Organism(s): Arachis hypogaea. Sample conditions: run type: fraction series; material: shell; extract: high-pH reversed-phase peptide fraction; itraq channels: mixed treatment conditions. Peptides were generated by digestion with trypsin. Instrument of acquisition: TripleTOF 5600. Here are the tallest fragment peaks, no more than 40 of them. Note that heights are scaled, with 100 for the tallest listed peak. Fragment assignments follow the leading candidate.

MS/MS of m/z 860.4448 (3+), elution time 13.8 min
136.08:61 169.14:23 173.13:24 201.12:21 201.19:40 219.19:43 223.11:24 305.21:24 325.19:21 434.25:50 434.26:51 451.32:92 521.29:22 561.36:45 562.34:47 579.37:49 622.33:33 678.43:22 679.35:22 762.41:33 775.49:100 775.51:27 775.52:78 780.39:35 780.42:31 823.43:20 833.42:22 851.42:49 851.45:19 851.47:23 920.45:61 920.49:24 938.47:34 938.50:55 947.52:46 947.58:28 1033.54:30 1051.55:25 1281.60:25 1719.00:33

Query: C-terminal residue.
Lysine, K.

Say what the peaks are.
136.08,imm Y
201.12,SI internal
305.21,whole tag
434.26,b1
451.32,y1
521.29,b2
561.36,y2-H2O
562.34,y2-NH3
579.37,y2
622.33,b3
678.43,y3
679.35,b4
762.41,b5-H2O
775.49,y4
780.42,b5
833.42,b6-H2O
851.45,b6
920.45,b7-H2O
938.47,b7
1033.54,b8-H2O
1051.55,b8
1281.60,b10

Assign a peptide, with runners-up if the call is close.
[iTRAQ8plex]-ESTGTASIDDTSYGDPVQK[iTRAQ8plex], probability 99%

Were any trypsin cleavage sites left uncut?
No, none.